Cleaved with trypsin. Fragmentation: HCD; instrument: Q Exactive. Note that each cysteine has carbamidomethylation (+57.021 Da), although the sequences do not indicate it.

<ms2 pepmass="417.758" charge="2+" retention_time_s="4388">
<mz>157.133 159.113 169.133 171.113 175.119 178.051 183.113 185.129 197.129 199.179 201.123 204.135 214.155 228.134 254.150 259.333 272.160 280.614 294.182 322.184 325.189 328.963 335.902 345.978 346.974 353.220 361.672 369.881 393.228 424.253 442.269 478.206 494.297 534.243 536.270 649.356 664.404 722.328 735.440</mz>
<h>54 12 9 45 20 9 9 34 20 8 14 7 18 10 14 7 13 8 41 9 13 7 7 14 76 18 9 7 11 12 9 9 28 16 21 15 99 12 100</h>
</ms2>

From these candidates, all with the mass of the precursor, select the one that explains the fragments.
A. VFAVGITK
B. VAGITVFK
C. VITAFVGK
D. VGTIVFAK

The answer is VAGITVFK, option B.

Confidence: 99%
Peak identities:
735.440,y7
664.404,y6
171.113,b2
294.182,y2
494.297,y4
254.150,GIT-H2O internal
201.123,TV internal
272.160,GIT internal
424.253,b5-H2O
228.134,b3
442.269,b5
183.113,TV-H2O internal